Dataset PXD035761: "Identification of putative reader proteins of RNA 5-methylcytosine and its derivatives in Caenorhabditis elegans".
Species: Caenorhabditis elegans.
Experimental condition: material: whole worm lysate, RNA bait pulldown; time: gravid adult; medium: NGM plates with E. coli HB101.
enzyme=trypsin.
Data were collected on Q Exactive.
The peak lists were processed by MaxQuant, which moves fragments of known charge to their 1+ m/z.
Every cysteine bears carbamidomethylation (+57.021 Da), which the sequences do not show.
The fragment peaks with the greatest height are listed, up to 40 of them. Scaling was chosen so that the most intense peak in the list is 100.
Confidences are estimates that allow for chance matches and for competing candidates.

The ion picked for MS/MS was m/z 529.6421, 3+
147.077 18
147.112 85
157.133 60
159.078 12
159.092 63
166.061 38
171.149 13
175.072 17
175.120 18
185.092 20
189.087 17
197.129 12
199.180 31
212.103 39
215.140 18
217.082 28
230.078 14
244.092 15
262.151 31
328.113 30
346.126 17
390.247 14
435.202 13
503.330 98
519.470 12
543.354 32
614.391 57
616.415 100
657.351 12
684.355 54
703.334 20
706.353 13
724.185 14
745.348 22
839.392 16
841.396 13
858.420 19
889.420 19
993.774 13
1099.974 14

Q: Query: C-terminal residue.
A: K, lysine.

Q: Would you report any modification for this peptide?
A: None.

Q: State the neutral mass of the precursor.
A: Mass (neutral) 1585.904 Da, computed as (m/z − 1.00728) × 3.

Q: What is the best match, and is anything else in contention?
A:
* SSPKTDELIILSRK (0.99)

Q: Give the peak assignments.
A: 616.415 [y5], 503.330 [y4], 147.112 [y1], 684.355 [int(PKTDEL)], 328.113 [int(TDE-H2O)], 858.420 [b8], 147.077 [a2], 175.072 [b2], 346.126 [int(TDE)], 390.247 [y3], 841.396 [b8-NH3]

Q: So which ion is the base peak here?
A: For m/z 616.415, the assignment is y5: the last 5 residues (ILSRK), charge 1+.

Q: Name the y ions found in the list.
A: y1, y3, y4 and y5.

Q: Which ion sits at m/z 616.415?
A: m/z 616.415 is identified as y5, representing the last 5 residues (ILSRK), charge 1+.